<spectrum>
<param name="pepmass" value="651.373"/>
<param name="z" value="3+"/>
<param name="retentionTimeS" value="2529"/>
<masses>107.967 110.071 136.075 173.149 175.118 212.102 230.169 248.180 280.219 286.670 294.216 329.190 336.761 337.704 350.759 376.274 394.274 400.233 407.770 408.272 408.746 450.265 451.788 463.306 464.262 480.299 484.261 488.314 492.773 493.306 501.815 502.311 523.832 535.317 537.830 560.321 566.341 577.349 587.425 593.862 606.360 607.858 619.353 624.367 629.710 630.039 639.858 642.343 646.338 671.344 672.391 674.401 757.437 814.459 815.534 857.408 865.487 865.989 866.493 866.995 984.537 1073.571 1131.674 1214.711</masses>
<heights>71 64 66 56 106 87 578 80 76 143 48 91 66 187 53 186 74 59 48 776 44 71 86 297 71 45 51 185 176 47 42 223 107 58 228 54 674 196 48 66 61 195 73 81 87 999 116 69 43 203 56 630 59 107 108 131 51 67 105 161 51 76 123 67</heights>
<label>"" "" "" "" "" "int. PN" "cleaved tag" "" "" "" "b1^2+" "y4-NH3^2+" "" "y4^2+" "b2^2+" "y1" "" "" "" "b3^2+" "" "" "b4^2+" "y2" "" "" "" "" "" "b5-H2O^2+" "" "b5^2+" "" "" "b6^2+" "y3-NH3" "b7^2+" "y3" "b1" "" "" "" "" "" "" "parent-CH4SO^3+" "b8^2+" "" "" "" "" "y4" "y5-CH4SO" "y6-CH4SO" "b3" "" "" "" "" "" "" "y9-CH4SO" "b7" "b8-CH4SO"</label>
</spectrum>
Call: (+229.16)-K(+229.16)LDSTAGM(+15.99)PNSK(+229.16), almost certain
Mods: a TMT 6/10/11-plex tag on the N-terminus, a TMT 6/10/11-plex tag on K1, oxidation on M8 and a TMT 6/10/11-plex tag on K12; Calculated monoisotopic mass: 1951.1017 Da; Intensity explained: 65%; Bonds covered: 11 of 11; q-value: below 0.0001; Source protein: Proliferation marker protein Ki-67 (Mki67, E9PVX6); Residues: 1532-1543; Species: Mus musculus

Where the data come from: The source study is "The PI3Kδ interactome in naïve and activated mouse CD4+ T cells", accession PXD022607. Derived from Mus musculus. Experimental condition: material: CD4+ T cell blasts; extract: streptavidin affinity purification; mixed: p110δ-AviTag vs control pull-down, unstimulated vs TCR-stimulated. enzyme=trypsin. MS2 spectra: HCD, acquired on Q Exactive Plus.